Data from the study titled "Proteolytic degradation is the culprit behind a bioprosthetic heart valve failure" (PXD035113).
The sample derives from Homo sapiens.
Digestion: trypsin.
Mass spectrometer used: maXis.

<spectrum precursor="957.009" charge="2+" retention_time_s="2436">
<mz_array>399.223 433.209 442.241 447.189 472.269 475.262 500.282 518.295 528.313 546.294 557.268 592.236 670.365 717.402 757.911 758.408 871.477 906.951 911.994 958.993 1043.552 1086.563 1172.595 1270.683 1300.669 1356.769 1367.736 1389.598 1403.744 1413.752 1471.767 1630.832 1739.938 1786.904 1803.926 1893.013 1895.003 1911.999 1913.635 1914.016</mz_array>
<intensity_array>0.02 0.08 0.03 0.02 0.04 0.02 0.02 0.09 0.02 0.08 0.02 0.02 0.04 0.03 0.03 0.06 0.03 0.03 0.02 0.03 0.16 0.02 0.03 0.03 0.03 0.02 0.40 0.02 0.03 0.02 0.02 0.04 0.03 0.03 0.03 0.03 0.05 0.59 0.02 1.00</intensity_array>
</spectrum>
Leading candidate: LGLDFPNLPYLIDGTHK, 90%
Elemental formula: C90H137N21O25
From protein: Glutathione S-transferase Mu 2 (GSTM2, P28161)
Species: Homo sapiens
Order taken from the database: L1-D4, N7-L8, P9-L11, G14-K17
Peak labels:
399.223	b_4
433.209	int(GLDF)
442.241	y_4
518.295	a_5
546.294	b_5
557.268	y_5
670.365	y_6
757.911	y_13²⁺
1043.552	y_9
1270.683	y_11
1356.769	b_12
1367.736	y_12
1471.767	b_13